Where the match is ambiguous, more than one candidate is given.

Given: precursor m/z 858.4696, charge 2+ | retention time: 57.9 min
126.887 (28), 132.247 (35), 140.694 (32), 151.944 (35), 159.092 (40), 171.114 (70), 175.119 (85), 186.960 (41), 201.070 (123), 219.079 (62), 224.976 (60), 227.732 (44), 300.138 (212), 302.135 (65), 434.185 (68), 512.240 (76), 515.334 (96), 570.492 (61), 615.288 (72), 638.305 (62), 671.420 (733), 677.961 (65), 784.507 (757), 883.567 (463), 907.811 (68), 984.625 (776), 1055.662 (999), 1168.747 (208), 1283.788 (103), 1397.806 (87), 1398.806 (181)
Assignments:
  175.119 y1
  515.334 y4
  671.420 y6
  784.507 y7
  883.567 y8
  984.625 y9
  1055.662 y10
  1168.747 y11
  1283.788 y12
  1398.806 y13
  219.079 b2
  201.070 b2-H2O
  300.138 b3-H2O
  171.114 int. IG
  302.135 int. SVD
Plausible peptides:
  MSVDN[Deamidated]LATVIGVNLIR (confidence 99%)
Mods: deamidation on N5; Chemical formula: C74H130N20O24S; Share of listed intensity explained: 85%; Bonds covered: 11 of 15; Source protein: Rho GTPase-activating protein 25 (ARHGAP25, P42331); Location: 307-322; Measured neutral mass: 1714.925 Da

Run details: The sample was prepared from Homo sapiens. The sample was digested using trypsin. Dissociation method: HCD.